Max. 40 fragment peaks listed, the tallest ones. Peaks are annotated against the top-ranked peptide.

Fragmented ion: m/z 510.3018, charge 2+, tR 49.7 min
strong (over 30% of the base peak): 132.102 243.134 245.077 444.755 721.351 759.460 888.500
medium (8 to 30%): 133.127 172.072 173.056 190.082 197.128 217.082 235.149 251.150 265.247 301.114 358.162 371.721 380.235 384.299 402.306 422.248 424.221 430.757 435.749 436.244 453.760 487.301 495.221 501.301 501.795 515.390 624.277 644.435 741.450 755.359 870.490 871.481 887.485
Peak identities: 132.10 (y1 +L); 755.36 (y6); 887.49 (y7 +K[Label:2H(4)]); 265.25 (b2 +K[Label:2H(4)]K[Label:2H(4)]); 402.31 (b3 +H); 515.39 (b4 +L); 644.44 (b5 +E); 759.46 (b6 +D); 380.24 (b6^2); 888.50 (b7 +E); 444.76 (b7^2); 243.13 (y2-H2O); 358.16 (y3-H2O); 384.30 (b3-H2O); 741.45 (b6-H2O); 371.72 (b6-NH3^2); 870.49 (b7-H2O); 871.48 (b7-NH3); 435.75 (b7-H2O^2); 436.24 (b7-NH3^2); 501.30 (precursor-H2O^2); 217.08 (internal-ED-CO); 245.08 (internal-ED); 251.15 (internal-HL); 495.22 (internal-HLED)
Best hit: K[Label:2H(4)]K[Label:2H(4)]HLEDEL, 0.99
Elemental formula: C44H66[2H]8N12O15
Monoisotopic mass: 1018.5899 Da
Precursor mass error: -0.8 ppm
Cleavages seen: 7 of 7
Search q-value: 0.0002
Protein: Thioredoxin domain-containing protein 12 (TXNDC12, O95881)
Position in protein: 165-172
Taxon: Homo sapiens

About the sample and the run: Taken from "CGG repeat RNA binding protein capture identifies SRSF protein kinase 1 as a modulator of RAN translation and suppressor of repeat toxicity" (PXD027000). Taxonomy: Homo sapiens. Recorded for this sample: strain: HEK293T; material: cells; extract: FLAG pull-down of PP7-tagged RNA. Peptides were produced with trypsin as the protease. Recorded with HCD fragmentation (instrument: Orbitrap Fusion).